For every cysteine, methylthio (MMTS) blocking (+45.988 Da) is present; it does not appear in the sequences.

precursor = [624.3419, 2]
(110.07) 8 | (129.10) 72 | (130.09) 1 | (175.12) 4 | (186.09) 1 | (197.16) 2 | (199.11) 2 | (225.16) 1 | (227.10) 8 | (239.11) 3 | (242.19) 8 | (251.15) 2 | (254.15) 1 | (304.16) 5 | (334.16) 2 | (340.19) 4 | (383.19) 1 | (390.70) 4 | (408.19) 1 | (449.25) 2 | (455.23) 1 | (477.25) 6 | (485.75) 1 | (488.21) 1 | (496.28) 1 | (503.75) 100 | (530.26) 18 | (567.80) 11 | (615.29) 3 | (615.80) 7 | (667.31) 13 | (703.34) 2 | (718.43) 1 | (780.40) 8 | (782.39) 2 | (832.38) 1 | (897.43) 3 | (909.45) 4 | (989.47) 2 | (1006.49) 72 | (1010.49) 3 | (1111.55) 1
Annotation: 175.12 is y1; 304.16 is y2; 530.26 is y4; 667.31 is y5; 334.16 is y5 2+; 780.40 is y6; 390.70 is y6 2+; 909.45 is y7; 455.23 is y7 2+; 1006.49 is y8; 503.75 is y8 2+; 567.80 is y9 2+; 242.19 is b2; 718.43 is b6; 989.47 is y8-NH3; 225.16 is b2-NH3; 199.11 is internal PE-CO; 227.10 is internal PE; 251.15 is internal IH; 340.19 is internal PEI; 477.25 is internal PEIH; 703.34 is internal PEIHPE; 110.07 is immonium H
Best candidate: IKPEIHPEER
Confidence: 99%
Other possibilities: -
Modifications: none | Elemental formula: C55H90N16O17 | Theoretical neutral mass: 1246.6670 Da | Precursor error: +1.8 ppm | Share of listed intensity explained: 72% | Cleavages seen: 8 of 9 | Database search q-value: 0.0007 | Observed mass: 1246.669 Da | Order taken from the database: P7-E8

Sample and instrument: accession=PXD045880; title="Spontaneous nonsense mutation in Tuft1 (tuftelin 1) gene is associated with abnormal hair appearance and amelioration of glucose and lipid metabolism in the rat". The sample was prepared from Rattus norvegicus. Sample details: strain: BXH6 recombinant inbred; material: liver; genotype: Tuft1 nonsense mutant. Enzymatic digestion was performed using trypsin. Peptides were fragmented with HCD and the spectra were recorded on Orbitrap Exploris 480.